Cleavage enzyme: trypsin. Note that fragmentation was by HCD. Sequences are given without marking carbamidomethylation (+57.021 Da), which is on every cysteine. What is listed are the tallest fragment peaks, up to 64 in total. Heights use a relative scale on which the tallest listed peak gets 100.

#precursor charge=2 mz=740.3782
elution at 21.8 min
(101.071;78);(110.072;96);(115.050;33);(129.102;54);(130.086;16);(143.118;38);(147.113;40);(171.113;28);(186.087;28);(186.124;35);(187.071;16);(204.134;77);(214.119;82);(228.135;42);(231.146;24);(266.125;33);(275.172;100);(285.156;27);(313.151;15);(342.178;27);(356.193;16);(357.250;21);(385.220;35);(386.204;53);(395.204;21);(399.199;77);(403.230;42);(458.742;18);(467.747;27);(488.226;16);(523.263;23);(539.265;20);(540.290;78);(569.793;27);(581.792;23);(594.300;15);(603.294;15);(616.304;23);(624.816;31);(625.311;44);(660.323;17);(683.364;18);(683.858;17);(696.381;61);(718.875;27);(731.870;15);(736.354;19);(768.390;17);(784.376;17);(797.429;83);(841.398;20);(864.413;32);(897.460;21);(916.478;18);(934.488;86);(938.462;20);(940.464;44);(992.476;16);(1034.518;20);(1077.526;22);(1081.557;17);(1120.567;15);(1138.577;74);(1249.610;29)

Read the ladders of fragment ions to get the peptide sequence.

In neutral form, the 2+ precursor at m/z 740.3782 has a mass of 1478.742 Da.

y series, C-terminal end first, starting from the mass of water plus a proton (19.018):
y1 147.113: +128.095 = K
y2 204.134: +57.021 = G
y3 275.172: +71.038 = A
y4 403.230: +128.058 = Q
y5 540.290: +137.060 = H
y 696.381: +156.091 = a gap, perhaps R, or G + V
y 797.429: +101.048 = T
y 934.488: +137.059 = H
y 1081.557: +147.069 = F
y 1138.577: +57.020 = G
Subtracting the last y ion from MH+: 341.17 = a gap that this step does not resolve

Here is the b series, read from the N-terminus and starting from a proton (1.007):
b 115.050: +114.043 = maybe N, or G + G
b 214.119: +99.069 = V
b 342.178: +128.059 = Q
b 399.199: +57.021 = G
b 784.376: +385.177 = a gap that this step does not resolve
b 841.398: +57.022 = G
b 940.464: +99.066 = V
b 1077.526: +137.062 = H

Together the steps give [114.043]VQGFHTGVHQAGK, with each open stretch written as its mass.

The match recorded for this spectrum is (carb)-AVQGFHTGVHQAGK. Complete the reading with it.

114.043 = (carb)-A (calculated 114.043)
Its calculated mass is 1478.738 Da, and the precursor gives 1478.742.

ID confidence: 99%
Fragment assignments: 147.11 -> y1 | 204.13 -> y2 | 275.17 -> y3 | 403.23 -> y4 | 540.29 -> y5 | 696.38 -> y7 | 797.43 -> y8 | 934.49 -> y9 | 467.75 -> y9^2+ | 1081.56 -> y10 | 1138.58 -> y11 | 569.79 -> y11^2+ | 115.05 -> b1 | 214.12 -> b2 | 342.18 -> b3 | 399.20 -> b4 | 784.38 -> b7 | 841.40 -> b8 | 940.46 -> b9 | 1077.53 -> b10 | 539.27 -> b10^2+ | 603.29 -> b11^2+ | 129.10 -> y1-18 | 130.09 -> y1-17 | 385.22 -> y4-18 | 386.20 -> y4-17 | 523.26 -> y5-17 | 916.48 -> y9-18 | 458.74 -> y9-18^2+ | 1120.57 -> y11-18 | 1249.61 -> y12-17 | 624.82 -> y12-18^2+ | 625.31 -> y12-17^2+ | 186.12 -> a2 | 731.87 -> parent-17^2+ | 186.09 -> int(QG) | 228.14 -> int(VQ) | 266.13 -> int(HQ) | 285.16 -> int(VQG) | 395.20 -> int(HTGV) | 101.07 -> immonium Q | 110.07 -> immonium H